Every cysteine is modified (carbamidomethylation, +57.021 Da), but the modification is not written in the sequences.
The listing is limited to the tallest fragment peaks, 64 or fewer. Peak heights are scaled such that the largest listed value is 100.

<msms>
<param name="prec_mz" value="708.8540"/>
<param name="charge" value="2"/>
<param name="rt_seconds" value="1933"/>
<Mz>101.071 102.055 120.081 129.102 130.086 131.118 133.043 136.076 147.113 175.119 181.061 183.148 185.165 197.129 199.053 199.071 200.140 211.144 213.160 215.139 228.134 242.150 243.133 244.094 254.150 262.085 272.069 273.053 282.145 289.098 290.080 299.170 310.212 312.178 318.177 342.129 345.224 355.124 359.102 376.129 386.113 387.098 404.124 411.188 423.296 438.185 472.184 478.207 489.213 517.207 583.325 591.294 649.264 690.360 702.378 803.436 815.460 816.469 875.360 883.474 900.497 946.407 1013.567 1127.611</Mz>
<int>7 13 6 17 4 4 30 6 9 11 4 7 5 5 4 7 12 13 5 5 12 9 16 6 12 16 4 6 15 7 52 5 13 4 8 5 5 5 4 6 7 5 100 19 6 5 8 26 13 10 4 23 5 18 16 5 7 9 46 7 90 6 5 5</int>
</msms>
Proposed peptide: CENIPIVLCGNK
Estimated confidence: 99%
Monoisotopic mass: 1415.6901 Da
Bond coverage: 9 of 11
From protein: GTP-binding nuclear protein Ran (RAN, P62826)
Protein positions: 112-123
Species: Homo sapiens
Residues whose order the peaks leave open: C1-E2, G10-N11
Marked peaks:
102.055 Imm-E
129.102 y1-H2O
130.086 y1-NH3
133.043 a1
147.113 y1
183.148 internal-IP-CO
185.165 internal-IV-CO
200.140 internal-NI-CO
211.144 internal-IP
213.160 internal-IV
228.134 internal-NI
244.094 internal-EN
262.085 a2
272.069 b2-H2O
290.080 b2
310.212 internal-PIV
318.177 y3
376.129 a3
386.113 b3-H2O
387.098 b3-NH3
404.124 b3
423.296 internal-IPIV
478.207 y4
489.213 a4
517.207 b4
583.325 internal-PIVLC
591.294 y5
690.360 y6
803.436 y7
883.474 y8-NH3
900.497 y8

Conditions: The sample comes from Homo sapiens. Experimental condition: run type: fraction series; strain: HCCLM3; material: cells; health: hepatocellular carcinoma; method: Q Exactive, data-dependent LC-MS/MS. Precursor fragmentation: HCD.